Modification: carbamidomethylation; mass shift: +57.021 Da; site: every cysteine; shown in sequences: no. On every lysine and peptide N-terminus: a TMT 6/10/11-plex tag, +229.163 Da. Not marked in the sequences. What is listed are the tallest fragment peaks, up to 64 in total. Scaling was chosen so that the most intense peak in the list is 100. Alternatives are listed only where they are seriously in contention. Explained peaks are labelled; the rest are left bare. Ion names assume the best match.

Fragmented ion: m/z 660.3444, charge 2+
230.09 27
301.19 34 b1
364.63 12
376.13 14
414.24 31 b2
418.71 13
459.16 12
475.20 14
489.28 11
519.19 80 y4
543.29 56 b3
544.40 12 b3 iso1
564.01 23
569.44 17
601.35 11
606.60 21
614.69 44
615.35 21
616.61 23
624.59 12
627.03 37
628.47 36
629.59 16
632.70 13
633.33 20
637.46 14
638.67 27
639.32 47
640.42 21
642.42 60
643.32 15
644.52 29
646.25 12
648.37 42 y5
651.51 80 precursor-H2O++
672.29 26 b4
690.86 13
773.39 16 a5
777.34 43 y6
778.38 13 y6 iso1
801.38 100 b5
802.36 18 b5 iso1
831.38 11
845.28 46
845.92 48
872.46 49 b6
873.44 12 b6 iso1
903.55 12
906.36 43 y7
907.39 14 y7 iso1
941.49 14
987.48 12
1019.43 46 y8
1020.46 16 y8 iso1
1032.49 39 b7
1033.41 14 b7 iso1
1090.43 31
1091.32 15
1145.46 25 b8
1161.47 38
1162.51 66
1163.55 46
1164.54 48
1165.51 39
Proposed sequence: ALEEEACLR
Chance of being right: 99%
PTMs: only the fixed ones
Theoretical neutral mass: 1318.6754 Da
Error: -0.9 ppm
Matched intensity: 43%
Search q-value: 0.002

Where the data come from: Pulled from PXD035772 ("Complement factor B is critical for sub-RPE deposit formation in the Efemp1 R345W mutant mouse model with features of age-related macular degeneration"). Source organism: Mus musculus. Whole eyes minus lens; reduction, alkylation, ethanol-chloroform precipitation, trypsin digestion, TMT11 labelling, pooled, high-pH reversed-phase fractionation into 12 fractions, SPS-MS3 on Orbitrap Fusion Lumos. The protein sample was treated with trypsin for digestion. The fragmentation method was CID, and the measurements were made on Orbitrap Fusion Lumos. Fragment m/z values are accurate only to about 0.5.